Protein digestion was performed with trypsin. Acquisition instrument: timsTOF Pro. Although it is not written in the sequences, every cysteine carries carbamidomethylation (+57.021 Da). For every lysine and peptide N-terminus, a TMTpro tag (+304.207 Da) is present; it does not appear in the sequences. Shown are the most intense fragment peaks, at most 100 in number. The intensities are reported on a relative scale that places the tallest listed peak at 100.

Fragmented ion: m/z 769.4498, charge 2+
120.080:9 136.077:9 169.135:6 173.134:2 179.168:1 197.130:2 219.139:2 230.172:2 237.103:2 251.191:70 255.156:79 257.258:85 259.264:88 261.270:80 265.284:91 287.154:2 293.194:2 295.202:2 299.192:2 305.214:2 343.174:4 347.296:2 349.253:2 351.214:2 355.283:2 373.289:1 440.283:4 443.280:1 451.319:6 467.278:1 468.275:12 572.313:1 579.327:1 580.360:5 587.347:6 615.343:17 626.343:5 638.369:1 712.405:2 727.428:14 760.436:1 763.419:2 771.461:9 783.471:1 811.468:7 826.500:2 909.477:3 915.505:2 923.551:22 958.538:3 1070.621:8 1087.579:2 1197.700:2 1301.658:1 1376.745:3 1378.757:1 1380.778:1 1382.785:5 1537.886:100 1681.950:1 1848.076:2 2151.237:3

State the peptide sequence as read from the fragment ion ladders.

The precursor sits at m/z 769.4498 with charge 2+, so the neutral mass is 1536.885 Da.

Series: y; read from: C-terminus; start: water plus a proton (19.018):
y1 451.319: +432.301 = K(+304.21)
y2 580.360: +129.041 = E
y3 727.428: +147.068 = F
y4 826.500: +99.072 = V
y5 923.551: +97.051 = P
y6 1070.621: +147.070 = F
Subtract the last y ion from the whole peptide (MH+): 467.27 = Y with the terminal +304.21

b series (read from the N-terminus; start 1.007, a proton):
b1 468.275: +467.268 = Y with the terminal +304.21
b2 615.343: +147.068 = F
b3 712.405: +97.062 = P
b4 811.468: +99.063 = V
b5 958.538: +147.070 = F
b6 1087.579: +129.041 = E
The gap from the last b ion to the whole peptide (MH+, less water) is 432.30, which corresponds to K(+304.21)

The match is YFPVFEK (calculated mass 1536.884 Da).

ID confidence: 99%
Explained peaks:
451.319 y1
580.360 y2
727.428 y3
826.500 y4
923.551 y5
1070.621 y6
468.275 b1
615.343 b2
712.405 b3
811.468 b4
958.538 b5
1087.579 b6
440.283 a1
587.347 a2
783.471 a4
760.436 parent-H2O++
1537.886 parent
120.080 imm. F
136.077 imm. Y
305.214 intact tag